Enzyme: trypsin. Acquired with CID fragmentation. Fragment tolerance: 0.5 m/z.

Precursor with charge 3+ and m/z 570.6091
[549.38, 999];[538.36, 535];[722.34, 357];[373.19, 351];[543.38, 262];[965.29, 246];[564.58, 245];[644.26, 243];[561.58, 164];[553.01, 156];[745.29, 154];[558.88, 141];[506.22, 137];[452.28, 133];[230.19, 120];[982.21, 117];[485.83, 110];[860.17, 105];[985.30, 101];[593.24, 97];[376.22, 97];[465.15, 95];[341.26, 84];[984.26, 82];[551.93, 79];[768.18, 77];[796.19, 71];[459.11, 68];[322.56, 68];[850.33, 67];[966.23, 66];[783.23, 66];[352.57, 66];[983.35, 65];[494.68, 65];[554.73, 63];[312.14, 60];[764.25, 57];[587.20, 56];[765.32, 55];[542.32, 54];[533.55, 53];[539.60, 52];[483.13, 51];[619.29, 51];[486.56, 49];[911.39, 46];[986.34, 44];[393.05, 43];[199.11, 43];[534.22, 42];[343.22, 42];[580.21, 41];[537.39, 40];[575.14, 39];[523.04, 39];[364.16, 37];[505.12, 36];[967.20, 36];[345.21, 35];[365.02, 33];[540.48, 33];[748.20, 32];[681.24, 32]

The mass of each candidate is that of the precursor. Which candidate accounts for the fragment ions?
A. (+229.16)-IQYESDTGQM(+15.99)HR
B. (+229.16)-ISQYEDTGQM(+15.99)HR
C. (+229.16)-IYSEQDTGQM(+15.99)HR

C
Matched fragment ions of the b and y series: 14 for A, 13 for B and 18 for C.

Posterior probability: 99%
What each peak is: 312.14 -> y2 | 459.11 -> y3 | 230.19 -> y3²⁺ | 587.20 -> y4 | 644.26 -> y5 | 322.56 -> y5²⁺ | 745.29 -> y6 | 373.19 -> y6²⁺ | 860.17 -> y7 | 494.68 -> y8²⁺ | 343.22 -> b1 | 506.22 -> b2 | 593.24 -> b3 | 722.34 -> b4 | 850.33 -> b5 | 965.29 -> b6 | 483.13 -> b6²⁺ | 485.83 -> y8-H2O²⁺ | 564.58 -> prec-H2O³⁺ | 966.23 -> b6 iso1